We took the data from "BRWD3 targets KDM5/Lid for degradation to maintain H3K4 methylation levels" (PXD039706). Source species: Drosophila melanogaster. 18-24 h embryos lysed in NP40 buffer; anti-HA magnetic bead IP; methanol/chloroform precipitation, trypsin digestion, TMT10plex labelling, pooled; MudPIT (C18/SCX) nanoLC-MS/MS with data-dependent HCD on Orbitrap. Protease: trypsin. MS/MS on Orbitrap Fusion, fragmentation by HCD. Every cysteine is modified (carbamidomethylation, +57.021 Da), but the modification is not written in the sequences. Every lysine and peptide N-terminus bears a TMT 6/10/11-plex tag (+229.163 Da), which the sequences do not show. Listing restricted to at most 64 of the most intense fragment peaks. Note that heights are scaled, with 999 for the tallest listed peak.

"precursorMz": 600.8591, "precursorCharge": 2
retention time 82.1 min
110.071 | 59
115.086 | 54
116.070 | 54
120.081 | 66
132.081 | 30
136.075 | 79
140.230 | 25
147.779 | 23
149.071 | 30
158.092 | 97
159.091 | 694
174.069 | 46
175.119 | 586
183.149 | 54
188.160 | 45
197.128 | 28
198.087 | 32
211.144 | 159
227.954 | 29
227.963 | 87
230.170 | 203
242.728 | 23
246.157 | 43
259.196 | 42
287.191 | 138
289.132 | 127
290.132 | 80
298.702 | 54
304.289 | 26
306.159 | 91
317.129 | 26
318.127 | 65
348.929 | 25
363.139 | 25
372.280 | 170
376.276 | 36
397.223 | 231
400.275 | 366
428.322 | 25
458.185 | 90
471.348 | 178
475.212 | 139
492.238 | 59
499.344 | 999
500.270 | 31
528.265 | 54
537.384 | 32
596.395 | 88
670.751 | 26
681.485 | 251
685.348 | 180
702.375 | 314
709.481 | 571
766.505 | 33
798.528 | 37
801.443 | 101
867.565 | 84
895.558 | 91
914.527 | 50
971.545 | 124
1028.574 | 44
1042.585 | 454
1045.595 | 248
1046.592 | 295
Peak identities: 175.119 y1 +R, 306.159 y2 +M, 492.238 y3 +W, 702.375 y5 +PL, 801.443 y6 +V, 914.527 y7 +L, 287.191 b1 +G, 400.275 b2 +L, 499.344 b3 +V, 596.395 b4 +P, 709.481 b5 +L, 895.558 b6 +W, 158.092 y1-NH3, 289.132 y2-NH3, 475.212 y3-NH3, 685.348 y5-NH3, 259.196 a1, 372.280 a2, 471.348 a3, 681.485 a5, 867.565 a6, 183.149 internal PL-CO, 197.128 internal VP, 211.144 internal PL, 290.132 internal WM-CO, 318.127 internal WM, 397.223 internal PLW, 528.265 internal PLWM, 159.091 imm(W), 230.170 tag ion
Proposed sequence: GLVPLWMR
Estimated confidence: near certain
Chemical formula: C54[13C]4H94N13[15N]O11S
Mass error: -1.3 ppm
Share of listed intensity explained: 73%
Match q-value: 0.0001
Order taken from the database: none